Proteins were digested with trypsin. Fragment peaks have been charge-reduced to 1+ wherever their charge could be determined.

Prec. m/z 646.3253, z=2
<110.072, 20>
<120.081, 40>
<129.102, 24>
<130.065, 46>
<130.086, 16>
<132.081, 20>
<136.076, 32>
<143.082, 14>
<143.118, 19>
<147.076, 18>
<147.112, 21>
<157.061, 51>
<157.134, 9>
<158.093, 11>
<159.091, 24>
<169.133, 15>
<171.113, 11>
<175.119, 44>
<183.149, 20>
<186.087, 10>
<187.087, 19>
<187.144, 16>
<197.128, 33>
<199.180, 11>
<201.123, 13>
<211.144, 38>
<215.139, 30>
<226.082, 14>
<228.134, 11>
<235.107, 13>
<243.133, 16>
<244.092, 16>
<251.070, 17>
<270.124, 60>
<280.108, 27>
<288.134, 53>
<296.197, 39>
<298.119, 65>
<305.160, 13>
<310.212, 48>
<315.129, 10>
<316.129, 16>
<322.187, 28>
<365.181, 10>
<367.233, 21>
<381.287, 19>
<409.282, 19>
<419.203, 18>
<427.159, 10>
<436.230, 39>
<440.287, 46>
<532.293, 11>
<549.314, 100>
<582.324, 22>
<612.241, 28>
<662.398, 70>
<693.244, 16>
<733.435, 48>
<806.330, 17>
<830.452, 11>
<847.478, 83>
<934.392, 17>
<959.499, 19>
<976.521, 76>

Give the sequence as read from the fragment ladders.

The precursor, m/z 646.3253 with charge state 2+, has neutral mass 1290.636 Da.

y ions, from the C-terminus, starting at water plus a proton (19.018):
y1 175.119: +156.101 = R
y2 322.187: +147.068 = F
y3 436.230: +114.043 = N
y4 549.314: +113.084 = L/I
y5 662.398: +113.084 = L/I
y6 733.435: +71.037 = A
y7 847.478: +114.043 = N
y8 976.521: +129.043 = E
Difference between MH+ and the last y ion: 315.12 = maybe E + W; order not shown

These singly charged ions give only part of the sequence: [315.12]ENALLNFR. Mass does not tell L from I, so L stands for either.

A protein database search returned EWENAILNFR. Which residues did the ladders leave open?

315.12 Da is EW, whose residues add up to 315.122.
Whole peptide: calculated 1290.636 Da, measured 1290.636.

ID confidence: confident
Fragment assignments: 175.119 is y1, 322.187 is y2, 436.230 is y3, 549.314 is y4, 662.398 is y5, 733.435 is y6, 847.478 is y7, 976.521 is y8, 316.129 is b2, 158.093 is y1-NH3, 305.160 is y2-NH3, 419.203 is y3-NH3, 532.293 is y4-NH3, 830.452 is y7-NH3, 959.499 is y8-NH3, 298.119 is b2-H2O, 427.159 is b3-H2O, 612.241 is b5-H2O, 288.134 is a2, 186.087 is int NA, 226.082 is int EN-H2O, 228.134 is int LN, 244.092 is int EN, 315.129 is int ENA, 120.081 is immonium F, 159.091 is immonium W